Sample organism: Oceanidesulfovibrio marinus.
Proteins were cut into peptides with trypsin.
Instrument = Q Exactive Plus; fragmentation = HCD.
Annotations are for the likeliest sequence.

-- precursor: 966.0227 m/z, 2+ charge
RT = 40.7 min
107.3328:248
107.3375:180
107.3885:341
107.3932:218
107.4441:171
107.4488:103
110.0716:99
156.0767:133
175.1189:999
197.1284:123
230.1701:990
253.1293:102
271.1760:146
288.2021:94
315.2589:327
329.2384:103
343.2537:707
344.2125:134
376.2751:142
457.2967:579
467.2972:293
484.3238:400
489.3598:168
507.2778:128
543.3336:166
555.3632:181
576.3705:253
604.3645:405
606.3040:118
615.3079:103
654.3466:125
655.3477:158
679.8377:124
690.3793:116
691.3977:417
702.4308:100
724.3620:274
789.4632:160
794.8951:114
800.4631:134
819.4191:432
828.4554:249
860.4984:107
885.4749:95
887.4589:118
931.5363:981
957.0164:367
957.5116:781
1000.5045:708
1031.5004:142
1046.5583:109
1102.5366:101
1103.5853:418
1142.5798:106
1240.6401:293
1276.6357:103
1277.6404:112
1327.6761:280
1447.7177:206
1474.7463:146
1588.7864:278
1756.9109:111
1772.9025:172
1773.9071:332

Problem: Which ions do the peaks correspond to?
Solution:
* 175.1189 = y1 +R
* 288.2021 = y2 +I
* 484.3238 = y4 +PV
* 555.3632 = y5 +A
* 702.4308 = y6 +F
* 789.4632 = y7 +S
* 860.4984 = y8 +A
* 931.5363 = y9 +A
* 1046.5583 = y10 +D
* 1103.5853 = y11 +G
* 1240.6401 = y12 +H
* 1327.6761 = y13 +S
* 1474.7463 = y14 +F
* 1588.7864 = y15 +N
* 794.8951 = y15²⁺
* 343.2537 = b1 +(tmt)-L
* 457.2967 = b2 +N
* 604.3645 = b3 +F
* 691.3977 = b4 +S
* 828.4554 = b5 +H
* 885.4749 = b6 +G
* 1000.5045 = b7 +D
* 1142.5798 = b9 +AA
* 615.3079 = b10²⁺ +S
* 1447.7177 = b12 +FA
* 724.3620 = b12²⁺
* 1756.9109 = b15 +PVI
* 271.1760 = y2-NH3
* 467.2972 = y4-NH3
* 606.3040 = b10-H2O²⁺
* 679.8377 = b11-H2O²⁺
* 315.2589 = a1
* 576.3705 = a3
* 800.4631 = a5
* 957.0164 = prec-H2O²⁺
* 957.5116 = prec-NH3²⁺
* 197.1284 = int PV
* 110.0716 = Imm-H
* 230.1701 = tag ion

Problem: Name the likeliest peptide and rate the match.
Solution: (tmt)-LNFSHGDAASFAPVIR
Certainty: 0.99

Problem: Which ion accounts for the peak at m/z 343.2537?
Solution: m/z 343.2537 is b1: the first residue (L), charge 1+.

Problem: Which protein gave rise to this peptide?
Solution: Pyruvate kinase (pyk, A0A6P1ZEY1), residues 32 to 47.

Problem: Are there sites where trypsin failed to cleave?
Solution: No missed cleavages.

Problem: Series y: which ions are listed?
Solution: y1, y2, y4, y5, y6, y7, y8, y9, y10, y11, y12, y13, y14 and y15.